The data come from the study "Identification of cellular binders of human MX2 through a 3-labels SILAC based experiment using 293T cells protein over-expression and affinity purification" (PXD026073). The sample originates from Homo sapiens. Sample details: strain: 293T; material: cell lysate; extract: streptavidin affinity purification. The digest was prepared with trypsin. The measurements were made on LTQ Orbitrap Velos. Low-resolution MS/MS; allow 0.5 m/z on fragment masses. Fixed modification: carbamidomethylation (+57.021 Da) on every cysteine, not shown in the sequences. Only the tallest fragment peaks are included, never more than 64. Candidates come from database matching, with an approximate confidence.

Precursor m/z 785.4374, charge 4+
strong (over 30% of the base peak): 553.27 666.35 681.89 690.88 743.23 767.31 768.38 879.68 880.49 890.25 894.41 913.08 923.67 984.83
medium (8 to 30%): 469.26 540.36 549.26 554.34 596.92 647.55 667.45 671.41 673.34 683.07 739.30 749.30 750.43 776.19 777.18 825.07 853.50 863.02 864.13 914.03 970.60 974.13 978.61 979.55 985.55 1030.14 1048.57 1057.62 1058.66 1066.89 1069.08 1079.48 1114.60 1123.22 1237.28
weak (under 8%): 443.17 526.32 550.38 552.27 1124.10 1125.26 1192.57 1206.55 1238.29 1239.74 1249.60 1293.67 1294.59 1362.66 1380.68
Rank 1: GISHELISLEITSPEVPDLTIIDLPGITR(+10) (confidence 0.90)
Modified residues: a heavy SILAC label on R29
Molecular formula: C134[13C]6H234N30[15N]4O46
Theoretical neutral mass: 3137.7099 Da
Precursor mass error: +3.4 ppm
Intensity explained: 45%
Cleavages seen: 11 of 28
Source protein: Interferon-induced GTP-binding protein Mx2 (MX2, P20592)
Taxon: Homo sapiens
Measured neutral mass: 3137.720 Da
Residues the ladder does not order: G1-E10, P17-T20, I22-D23, P25-R29
Assigned peaks: b10++ (540.36) | y5 (553.27) | y5 M+1 (554.34) | b11++ (596.92) | b12++ (647.55) | y6 (666.35) | y6 M+1 (667.45) | b13++ (690.88) | b14++ (739.30) | y14++ (767.31) | b16++ (853.50) | y16++ (880.49) | y8 (894.41) | y17++ (923.67) | y18++ (974.13) | b20-H2O++ (1057.62) | b20++ (1066.89) | b10 (1079.48) | b21++ (1123.22) | b11 (1192.57) | b23++ (1237.28) | b13-H2O (1362.66) | b13 (1380.68)